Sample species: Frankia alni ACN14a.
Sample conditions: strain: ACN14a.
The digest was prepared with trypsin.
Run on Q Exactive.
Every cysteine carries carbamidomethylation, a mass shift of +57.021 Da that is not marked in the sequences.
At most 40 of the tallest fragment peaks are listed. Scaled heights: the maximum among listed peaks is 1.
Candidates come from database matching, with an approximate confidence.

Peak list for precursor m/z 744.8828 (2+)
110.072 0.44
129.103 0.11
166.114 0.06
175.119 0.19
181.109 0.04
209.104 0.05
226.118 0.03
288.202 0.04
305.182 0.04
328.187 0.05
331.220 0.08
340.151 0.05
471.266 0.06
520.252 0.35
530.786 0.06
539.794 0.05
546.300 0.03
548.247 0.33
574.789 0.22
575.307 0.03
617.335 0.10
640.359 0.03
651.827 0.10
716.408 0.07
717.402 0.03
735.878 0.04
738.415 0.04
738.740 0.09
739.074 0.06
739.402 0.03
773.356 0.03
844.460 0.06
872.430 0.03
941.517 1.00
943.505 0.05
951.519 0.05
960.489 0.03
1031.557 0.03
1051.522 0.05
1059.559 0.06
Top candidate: [Gln->pyro-Glu]-QLDAHPQVAATAQR - 0.99
Theoretical neutral mass: 1487.7481 Da
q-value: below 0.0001
Protein: DUF3618 domain-containing protein (FRAAL0499, Q0RTC7)
Order not fixed by the main ion series: Q1-D3, A10-Q13
Fragment assignments: 110.072 imm(H), 175.119 y1, 181.109 internal-AH-CO, 209.104 internal-AH, 226.118 internal-PQ, 340.151 b3, 471.266 y9++, 520.252 a5, 530.786 y10-H2O++, 539.794 y10++, 546.300 y5, 548.247 b5, 575.307 y11++, 617.335 y6, 716.408 y7, 735.878 parent-H2O++, 773.356 b7, 844.460 y8, 872.430 b8, 941.517 y9